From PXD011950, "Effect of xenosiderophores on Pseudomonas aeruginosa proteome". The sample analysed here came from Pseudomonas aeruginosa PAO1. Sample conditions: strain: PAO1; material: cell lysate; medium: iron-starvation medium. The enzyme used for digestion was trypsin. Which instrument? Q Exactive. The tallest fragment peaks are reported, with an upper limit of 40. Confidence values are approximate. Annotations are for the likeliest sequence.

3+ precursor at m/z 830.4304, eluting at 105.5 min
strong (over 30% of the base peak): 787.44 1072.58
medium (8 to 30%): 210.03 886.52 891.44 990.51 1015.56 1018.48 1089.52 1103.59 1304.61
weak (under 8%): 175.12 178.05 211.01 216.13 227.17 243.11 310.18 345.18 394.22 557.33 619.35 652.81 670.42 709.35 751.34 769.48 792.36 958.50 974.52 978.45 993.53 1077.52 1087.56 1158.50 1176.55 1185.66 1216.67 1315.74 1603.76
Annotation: 175.12 y1, 310.18 y5²⁺, 394.22 y7²⁺, 619.35 y5, 652.81 b13²⁺, 709.35 b14²⁺, 787.44 y7, 886.52 y8, 891.44 b18-H2O²⁺, 1015.56 y9, 1018.48 b10, 1072.58 y10, 1089.52 b11, 1176.55 b12, 1185.66 y11, 1304.61 b13, 1603.76 b16
Peptide candidates:
1) TSSSSDRSPLASQLGEVPAPLYAR - 90%
Formula: C106H173N31O38
Explained intensity: 65%
Cleavages seen: 10 of 23
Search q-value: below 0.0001
Measured neutral mass: 2488.269 Da
Residues the ladder does not order: T1-L10, P18-A19, P20-A23